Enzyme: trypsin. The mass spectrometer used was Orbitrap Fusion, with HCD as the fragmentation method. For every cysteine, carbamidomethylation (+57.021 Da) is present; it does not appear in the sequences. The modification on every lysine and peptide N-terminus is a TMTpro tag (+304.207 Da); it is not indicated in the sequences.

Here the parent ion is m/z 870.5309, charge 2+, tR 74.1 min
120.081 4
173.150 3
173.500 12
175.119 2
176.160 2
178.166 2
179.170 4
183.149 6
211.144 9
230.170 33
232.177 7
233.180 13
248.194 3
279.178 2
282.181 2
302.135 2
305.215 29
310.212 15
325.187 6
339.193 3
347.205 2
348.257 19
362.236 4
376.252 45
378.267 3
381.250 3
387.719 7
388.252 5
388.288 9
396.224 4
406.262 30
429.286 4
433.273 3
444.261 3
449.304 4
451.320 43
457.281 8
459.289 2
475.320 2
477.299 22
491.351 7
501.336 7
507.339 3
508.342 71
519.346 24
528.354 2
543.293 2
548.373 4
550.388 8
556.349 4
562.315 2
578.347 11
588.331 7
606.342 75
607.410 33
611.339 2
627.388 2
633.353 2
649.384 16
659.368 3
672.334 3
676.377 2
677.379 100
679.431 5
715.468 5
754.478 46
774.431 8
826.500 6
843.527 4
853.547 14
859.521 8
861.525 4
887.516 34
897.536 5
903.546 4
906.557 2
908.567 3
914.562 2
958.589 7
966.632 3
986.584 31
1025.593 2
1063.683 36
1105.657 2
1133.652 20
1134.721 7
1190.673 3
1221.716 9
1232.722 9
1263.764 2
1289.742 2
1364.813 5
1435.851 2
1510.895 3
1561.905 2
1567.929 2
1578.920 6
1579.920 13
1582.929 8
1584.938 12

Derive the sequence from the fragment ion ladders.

The precursor sits at m/z 870.5309 with charge 2+, so the neutral mass is 1739.047 Da.

y series | from C-terminus | start H2O + H+ (19.018):
y1 451.320: +432.302 = K(+304.21)
y2 550.388: +99.068 = V
y3 679.431: +129.043 = E
y4 826.500: +147.069 = F
y5 897.536: +71.036 = A
y6 1025.593: +128.057 = Q
y8 1221.716: +196.123 = a gap that could be P + V
MH+ minus the last y ion: 518.34 = a gap that could be L/I + T, after taking off the terminal +304.21

For the b series, read from the N-terminus and start from a proton (1.007):
b1 406.262: +405.255 = T with the terminal +304.21
b2 519.346: +113.084 = L/I
b4 715.468: +196.122 = a gap that could be P + V
b5 843.527: +128.059 = Q
b6 914.562: +71.035 = A
b8 1190.673: +276.111 = a gap that could be E + F
b9 1289.742: +99.069 = V
From the final b ion to the full peptide (MH+, water subtracted): 432.30 = K(+304.21)

These singly charged ions give only part of the sequence: TL{196.122}QAFEVK. Leu and Ile weigh the same, so both are written L.

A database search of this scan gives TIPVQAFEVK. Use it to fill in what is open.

196.122 Da is PV, whose residues add up to 196.121.
The whole peptide comes to 1739.048 Da, against 1739.047 measured.

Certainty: near certain
Fragment ions: 120.081 Imm-F | 305.215 cleaved tag | 378.267 a(1) | 406.262 b(1) | 451.320 y(1) | 491.351 a(2) | 501.336 b(2)-H2O | 519.346 b(2) | 550.388 y(2) | 679.431 y(3) | 715.468 b(4) | 826.500 y(4) | 843.527 b(5) | 861.525 precursor-H2O++ | 897.536 y(5) | 914.562 b(6) | 1025.593 y(6) | 1190.673 b(8) | 1221.716 y(8) | 1289.742 b(9)